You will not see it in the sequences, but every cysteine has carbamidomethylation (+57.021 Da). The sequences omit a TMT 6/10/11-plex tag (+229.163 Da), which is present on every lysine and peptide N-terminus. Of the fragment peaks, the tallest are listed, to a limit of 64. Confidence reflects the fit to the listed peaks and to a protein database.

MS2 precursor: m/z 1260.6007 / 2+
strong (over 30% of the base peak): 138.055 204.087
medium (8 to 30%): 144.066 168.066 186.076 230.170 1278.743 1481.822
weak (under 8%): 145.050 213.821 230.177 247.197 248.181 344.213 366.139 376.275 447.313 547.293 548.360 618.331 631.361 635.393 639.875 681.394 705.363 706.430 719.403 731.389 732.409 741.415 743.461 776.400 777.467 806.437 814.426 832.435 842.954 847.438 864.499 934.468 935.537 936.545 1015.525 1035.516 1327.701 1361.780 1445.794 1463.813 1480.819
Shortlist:
1) NASAASTAK carrying about 1241 Da of N-glycan of unsettled composition, probability 90%
Precursor neutral mass: 2519.187 Da
Marked peaks:
138.055: HexNAc fragment
204.087: HexNAc
168.066: HexNAc-2H2O
186.076: HexNAc-H2O
1481.822: Y1
144.066: HexNAc fragment
230.170: intact tag
1278.743: Y0
741.415: Y1 2+
635.393: y4
376.275: y1
864.499: y7
936.545: y8 isotope
706.430: y5
935.537: y8
447.313: y2
548.360: y3
366.139: HexHexNAc
777.467: y6
639.875: Y0 2+
842.954: Y2 2+
814.426: b7-H2O
344.213: b1
731.389: b6
832.435: b7

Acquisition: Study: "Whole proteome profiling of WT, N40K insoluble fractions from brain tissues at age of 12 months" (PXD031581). Derived from Mus musculus. Digestion enzyme: trypsin. Which instrument and fragmentation? Q Exactive HF and HCD.